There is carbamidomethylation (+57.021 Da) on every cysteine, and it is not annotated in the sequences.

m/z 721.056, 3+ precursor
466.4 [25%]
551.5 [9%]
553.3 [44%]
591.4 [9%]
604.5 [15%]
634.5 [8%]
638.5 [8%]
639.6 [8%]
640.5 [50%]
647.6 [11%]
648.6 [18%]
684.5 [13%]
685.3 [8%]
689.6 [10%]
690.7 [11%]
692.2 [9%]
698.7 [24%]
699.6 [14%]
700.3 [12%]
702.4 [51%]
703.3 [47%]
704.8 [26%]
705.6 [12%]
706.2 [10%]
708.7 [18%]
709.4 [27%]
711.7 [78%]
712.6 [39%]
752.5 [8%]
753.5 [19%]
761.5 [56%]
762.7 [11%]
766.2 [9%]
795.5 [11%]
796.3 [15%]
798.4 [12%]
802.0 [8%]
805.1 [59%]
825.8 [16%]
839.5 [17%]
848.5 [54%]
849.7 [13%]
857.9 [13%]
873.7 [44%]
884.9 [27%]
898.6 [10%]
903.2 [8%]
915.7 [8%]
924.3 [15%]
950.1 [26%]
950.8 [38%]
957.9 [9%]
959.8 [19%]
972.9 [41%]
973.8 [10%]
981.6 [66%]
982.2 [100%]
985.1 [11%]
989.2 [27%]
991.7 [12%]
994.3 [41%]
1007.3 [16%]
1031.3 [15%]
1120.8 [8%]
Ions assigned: {"466.4": "y3 +YQR", "553.3": "y4 +S", "753.5": "y6 +LS", "903.2": "y17^2+", "959.8": "y18^2+ +I", "981.6": "b9", "648.6": "b13^2+", "761.5": "b15^2+ +IL", "805.1": "b16^2+ +S", "848.5": "b17^2+ +S", "994.3": "b19^2+ +YQ", "752.5": "b15-18^2+", "640.5": "y5 or y12^2+"}
Peptide: DKIPDLEAVSVGAILSSYQR, 90%
Chemical formula: C95H157N25O32
Monoisotopic mass: 2160.1426 Da
Matched intensity: 31%
Bonds covered: 9 of 19
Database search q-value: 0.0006
Neutral mass: 2160.146 Da

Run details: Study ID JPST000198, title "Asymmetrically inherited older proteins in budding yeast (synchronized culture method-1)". Taxonomy: Saccharomyces cerevisiae. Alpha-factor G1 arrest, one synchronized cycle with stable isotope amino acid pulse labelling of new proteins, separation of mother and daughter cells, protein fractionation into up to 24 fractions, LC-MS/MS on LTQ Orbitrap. The sample: material: mother cells; treatment: alpha-factor synchronization; time: one cell cycle after G1 release; fraction: fraction 4. The proteins were cleaved with trypsin. The mass spectrometer used for acquisition was LTQ Orbitrap. The fragment scans are low resolution (about ±0.5 m/z).